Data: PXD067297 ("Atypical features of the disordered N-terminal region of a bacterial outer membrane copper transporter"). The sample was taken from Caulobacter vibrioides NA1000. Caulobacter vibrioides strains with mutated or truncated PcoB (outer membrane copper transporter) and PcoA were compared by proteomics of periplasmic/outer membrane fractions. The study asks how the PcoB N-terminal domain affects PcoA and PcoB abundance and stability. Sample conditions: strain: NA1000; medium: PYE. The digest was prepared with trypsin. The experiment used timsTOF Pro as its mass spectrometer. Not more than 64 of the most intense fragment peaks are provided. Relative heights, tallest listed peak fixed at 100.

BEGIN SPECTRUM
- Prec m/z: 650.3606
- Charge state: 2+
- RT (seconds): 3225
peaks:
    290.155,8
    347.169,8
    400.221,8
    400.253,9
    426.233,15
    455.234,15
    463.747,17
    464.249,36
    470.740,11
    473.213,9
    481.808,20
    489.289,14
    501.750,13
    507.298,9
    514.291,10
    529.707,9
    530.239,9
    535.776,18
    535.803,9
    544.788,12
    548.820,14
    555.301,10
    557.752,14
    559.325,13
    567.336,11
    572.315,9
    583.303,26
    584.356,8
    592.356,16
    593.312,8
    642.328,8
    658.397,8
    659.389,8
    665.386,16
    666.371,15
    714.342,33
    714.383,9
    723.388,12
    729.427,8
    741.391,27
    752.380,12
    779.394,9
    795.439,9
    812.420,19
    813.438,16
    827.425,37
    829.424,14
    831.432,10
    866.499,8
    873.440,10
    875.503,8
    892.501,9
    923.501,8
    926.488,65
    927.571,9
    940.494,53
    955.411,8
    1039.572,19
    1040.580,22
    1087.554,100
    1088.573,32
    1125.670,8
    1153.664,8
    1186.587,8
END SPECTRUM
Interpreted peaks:
  642.328 y5+
  741.391 y6+
  812.420 y7+
  940.494 y8+
  1087.554 y9+
  559.325 b5+
  658.397 b6+
  795.439 b7+
  926.488 b8+
  463.747 b8++
  1039.572 b9+
  723.388 y6-H2O+
  535.776 y9-NH3++
  455.234 b8-NH3++
  347.169 internal FQA
  1040.580 b9+ iso1
Candidates:
1. LVFQAVHMILE (prob. 99%)
Elemental formula: C61H98N14O15S; Precursor error: +0.7 ppm; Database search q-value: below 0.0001; Residues whose order the peaks leave open: L1-V2, L10-E11